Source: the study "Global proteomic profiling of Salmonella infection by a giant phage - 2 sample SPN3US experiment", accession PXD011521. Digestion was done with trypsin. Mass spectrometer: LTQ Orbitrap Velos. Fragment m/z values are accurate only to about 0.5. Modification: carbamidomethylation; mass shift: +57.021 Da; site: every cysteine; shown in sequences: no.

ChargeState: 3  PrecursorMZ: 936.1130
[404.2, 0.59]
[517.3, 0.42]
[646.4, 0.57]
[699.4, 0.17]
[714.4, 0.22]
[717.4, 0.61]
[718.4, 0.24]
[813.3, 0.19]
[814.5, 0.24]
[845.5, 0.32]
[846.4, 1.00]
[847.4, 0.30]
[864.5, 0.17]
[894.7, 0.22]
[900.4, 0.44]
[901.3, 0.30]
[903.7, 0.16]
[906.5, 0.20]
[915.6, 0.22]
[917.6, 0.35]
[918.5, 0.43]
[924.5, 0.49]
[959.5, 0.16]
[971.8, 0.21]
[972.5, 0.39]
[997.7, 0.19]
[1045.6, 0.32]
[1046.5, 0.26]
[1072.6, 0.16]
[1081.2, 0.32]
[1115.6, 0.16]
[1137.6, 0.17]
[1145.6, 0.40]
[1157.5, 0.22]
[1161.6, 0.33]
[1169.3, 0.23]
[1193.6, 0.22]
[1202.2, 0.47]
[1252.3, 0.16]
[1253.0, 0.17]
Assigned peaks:
  404.2 y3
  517.3 y4
  646.4 y5
  699.4 b7
  717.4 y6
  718.4 y6 isotope
  813.3 b8
  814.5 b16-18(2+)
  846.4 y7
  847.4 y7 isotope
  900.4 b9
  901.3 b9 isotope
  903.7 y16(2+)
  915.6 b18-18(2+)
  924.5 b18(2+)
  959.5 y8
  997.7 y18(2+)
  1045.6 b20(2+)
  1081.2 b21(2+)
  1115.6 b11
  1145.6 b22(2+)
  1161.6 y10
  1202.2 b23(2+)
  1253.0 b24(2+)
Possible peptides: {"ELAVQSANSTNSQSDLDSIQ[+0.9840]AEITQR": "probable"}
Error: -3.3 ppm
Intensity explained: 68%
Backbone bonds with an ion: 13 of 25
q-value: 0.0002